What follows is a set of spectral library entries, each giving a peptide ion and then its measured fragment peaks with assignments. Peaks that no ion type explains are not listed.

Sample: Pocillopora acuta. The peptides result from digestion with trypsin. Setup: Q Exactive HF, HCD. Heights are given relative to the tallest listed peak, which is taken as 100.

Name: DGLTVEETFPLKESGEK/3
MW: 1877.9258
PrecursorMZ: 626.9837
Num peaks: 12
130.086 37 y1-NH3
147.113 57 y1
258.146 27 a3
369.176 26 b4-H2O
444.249 27 y8^2
677.341 19 y6
697.347 50 y12^2
746.879 25 y13^2
797.405 39 y14^2
887.485 100 y8
1034.545 28 y9
1135.592 20 y10
Reliability: 99%

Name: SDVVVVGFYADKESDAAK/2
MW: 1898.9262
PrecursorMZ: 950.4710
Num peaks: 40
136.076 4 imm. Y
147.112 8 y1
171.149 7 internal VV-CO
199.144 12 internal VV
203.066 6 b2
218.150 6 y2
274.140 5 a3
289.187 8 y3
298.212 6 internal VVV
302.134 97 b3
314.172 3 internal DVV
368.160 3 internal GFY
373.208 15 a4
383.193 5 b4-H2O
401.202 100 b4
472.277 12 a5
482.259 7 b5-H2O
491.247 8 y5
500.271 50 b5
599.340 6 b6
602.276 4 y6-H2O
620.287 8 y6
651.302 10 y12^2
656.363 4 b7
700.838 13 y13^2
748.383 19 y7
750.372 13 y14^2
799.906 8 y15^2
803.435 3 b8
849.438 3 y16^2
863.412 11 y8
934.448 18 y9
1097.508 25 y10
1244.578 18 y11
1283.585 7 y12-H2O
1301.599 87 y12
1382.648 4 y13-H2O
1400.668 56 y13
1499.738 27 y14
1598.814 5 y15
Reliability: 99%

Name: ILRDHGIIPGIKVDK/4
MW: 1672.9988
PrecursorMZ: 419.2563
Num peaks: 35
129.102 100 y1-H2O
130.086 23 y1-NH3
143.118 8 internal GI-CO
147.113 26 y1
155.081 13 internal PG
171.113 9 internal GI
199.181 11 a2
236.643 5 y4-NH3^2
244.130 6 y2-H2O
262.140 21 y2
318.185 11 b5^2
337.690 6 b6-H2O^2
343.199 6 y3-H2O
346.695 53 b6^2
361.208 25 y3
369.730 6 y7-H2O^2
378.734 39 y7^2
396.260 7 internal PGIK
403.238 55 b7^2
414.756 11 precursor-H2O^4
415.005 7 precursor-NH3^4
459.780 39 b8^2
489.303 21 y4
495.329 7 internal PGIKV
498.307 9 b4
536.818 14 b10^2
610.355 15 internal PGIKVD
659.407 14 y6
692.383 33 b6
756.461 51 y7
777.471 9 a7
805.464 32 b7
890.552 6 a8
918.550 17 b8
1072.620 6 b10
Reliability: 99%